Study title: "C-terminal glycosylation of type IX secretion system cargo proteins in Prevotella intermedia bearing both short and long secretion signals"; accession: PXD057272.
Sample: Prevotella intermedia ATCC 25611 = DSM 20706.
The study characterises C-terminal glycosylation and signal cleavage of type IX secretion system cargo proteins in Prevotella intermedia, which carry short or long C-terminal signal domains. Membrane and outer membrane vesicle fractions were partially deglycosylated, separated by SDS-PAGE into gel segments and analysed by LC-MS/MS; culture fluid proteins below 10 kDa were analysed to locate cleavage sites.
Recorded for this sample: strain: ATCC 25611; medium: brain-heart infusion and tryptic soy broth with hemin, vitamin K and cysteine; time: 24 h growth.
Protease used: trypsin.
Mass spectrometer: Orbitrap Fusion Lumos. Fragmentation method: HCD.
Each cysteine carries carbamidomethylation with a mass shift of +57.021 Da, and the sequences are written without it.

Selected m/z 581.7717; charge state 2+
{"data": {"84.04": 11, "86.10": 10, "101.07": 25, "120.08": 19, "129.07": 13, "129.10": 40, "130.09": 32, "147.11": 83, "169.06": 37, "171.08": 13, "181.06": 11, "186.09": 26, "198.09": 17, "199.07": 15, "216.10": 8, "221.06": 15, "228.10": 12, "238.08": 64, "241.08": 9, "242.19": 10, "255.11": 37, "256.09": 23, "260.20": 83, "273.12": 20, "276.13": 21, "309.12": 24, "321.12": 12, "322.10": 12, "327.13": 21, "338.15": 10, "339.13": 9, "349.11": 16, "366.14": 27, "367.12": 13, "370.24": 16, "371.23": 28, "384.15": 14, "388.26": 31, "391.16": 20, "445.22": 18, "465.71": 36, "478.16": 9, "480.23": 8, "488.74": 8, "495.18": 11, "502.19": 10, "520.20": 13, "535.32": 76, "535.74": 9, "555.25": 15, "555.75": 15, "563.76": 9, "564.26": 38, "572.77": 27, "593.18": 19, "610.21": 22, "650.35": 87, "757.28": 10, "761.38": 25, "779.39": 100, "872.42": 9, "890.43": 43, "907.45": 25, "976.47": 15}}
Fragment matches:
  84.04 imm. E-H2O
  86.10 imm. L/I
  101.07 imm. Q
  120.08 imm. F
  129.10 y1-H2O
  130.09 y1-NH3
  147.11 y1
  169.06 b2-NH3
  171.08 SQ(-nh3)-CO internal
  181.06 SQ(-nh3)-H2O internal
  186.09 b2
  198.09 QS-H2O internal
  199.07 SQ(-nh3) internal
  216.10 QS internal
  241.08 Q(-nh3)E internal
  242.19 y2-H2O
  255.11 b3-H2O
  256.09 b3-NH3
  260.20 y2
  273.12 b3
  276.13 FQ internal
  309.12 QSQ(-nh3)-H2O internal
  327.13 QSQ(-nh3) internal
  366.14 b4-H2O
  367.12 b4-NH3
  370.24 y3-H2O
  371.23 y3-NH3
  384.15 b4
  388.26 y3
  391.16 DFQ internal
  480.23 y8-H2O++
  495.18 b5-H2O
  520.20 EDFQ internal
  535.32 y4
  572.77 parent-H2O++
  610.21 b6-H2O
  650.35 y5
  757.28 b7-H2O
  761.38 y6-H2O
  779.39 y6
  872.42 y7-H2O
  890.43 y7
Proposed peptides:
- GQSQ(-nh3)EDFQLK | 40%
- GQ(-nh3)SQEDFQLK | 30%
- another sequence or form | 30%
Same sequence; the site is what is uncertain.